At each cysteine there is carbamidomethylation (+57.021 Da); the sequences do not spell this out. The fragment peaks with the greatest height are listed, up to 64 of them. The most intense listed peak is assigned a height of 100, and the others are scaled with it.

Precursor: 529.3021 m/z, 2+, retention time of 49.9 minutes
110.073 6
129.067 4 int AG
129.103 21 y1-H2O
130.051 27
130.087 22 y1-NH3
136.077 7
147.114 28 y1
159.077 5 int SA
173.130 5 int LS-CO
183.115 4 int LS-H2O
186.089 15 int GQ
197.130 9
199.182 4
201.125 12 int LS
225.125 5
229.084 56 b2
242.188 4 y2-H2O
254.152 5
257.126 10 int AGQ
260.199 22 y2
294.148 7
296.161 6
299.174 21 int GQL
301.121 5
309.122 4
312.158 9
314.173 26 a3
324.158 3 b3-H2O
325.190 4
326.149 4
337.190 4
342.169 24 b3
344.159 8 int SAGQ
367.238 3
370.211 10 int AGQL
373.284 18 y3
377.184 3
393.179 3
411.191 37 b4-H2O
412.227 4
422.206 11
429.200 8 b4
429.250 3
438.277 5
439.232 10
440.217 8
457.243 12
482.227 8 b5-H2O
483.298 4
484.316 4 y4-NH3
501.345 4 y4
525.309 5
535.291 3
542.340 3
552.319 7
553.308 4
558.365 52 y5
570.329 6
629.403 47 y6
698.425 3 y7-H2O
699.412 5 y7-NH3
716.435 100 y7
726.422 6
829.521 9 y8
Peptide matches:
  [+42.0106]-GELSAGQLLK 99%
Calculated mass: 1056.5815 Da | Intensity explained: 74% | Cleavages seen: 8 of 9 | Protein match: Acetyl-coenzyme A thioesterase (ACOT12, Q8WYK0) | Location: 24-33

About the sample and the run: Species sampled: Homo sapiens. Proteins were cut into peptides with trypsin. Ion dissociation was performed by HCD.